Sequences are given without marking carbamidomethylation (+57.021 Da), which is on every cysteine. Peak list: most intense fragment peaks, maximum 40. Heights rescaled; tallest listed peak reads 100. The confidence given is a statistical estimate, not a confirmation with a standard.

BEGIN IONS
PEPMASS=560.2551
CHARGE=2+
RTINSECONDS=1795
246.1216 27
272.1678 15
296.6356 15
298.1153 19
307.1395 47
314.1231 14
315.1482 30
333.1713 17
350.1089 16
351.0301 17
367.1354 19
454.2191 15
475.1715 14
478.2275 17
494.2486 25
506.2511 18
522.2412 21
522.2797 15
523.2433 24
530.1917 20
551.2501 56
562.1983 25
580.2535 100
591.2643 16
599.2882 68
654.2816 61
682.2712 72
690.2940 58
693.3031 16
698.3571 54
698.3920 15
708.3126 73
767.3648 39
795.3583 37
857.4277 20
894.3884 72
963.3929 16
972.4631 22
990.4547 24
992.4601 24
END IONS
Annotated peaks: 307.1395: y2 | 522.2412: b4-H2O | 551.2501: precursor-H2O^2 | 580.2535: y4 | 682.2712: b5-H2O | 708.3126: y5 | 795.3583: b6-H2O | 894.3884: y6
Candidate: QPWQCICK
How sure: fairly high, 95%
Mods: only the fixed ones
Share of listed intensity explained: 38%
Cleavages seen: 4 of 7
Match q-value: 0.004
Protein match: Delta-like protein (LOC113114016, A0A6P6QST7)
Protein positions: 251-258
Measured neutral mass: 1118.496 Da
Order not shown by the fragments: Q1-P2, C5-I6, C7-K8

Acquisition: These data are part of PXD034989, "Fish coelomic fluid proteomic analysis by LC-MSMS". Enzyme: trypsin. Instrument of acquisition: timsTOF Pro.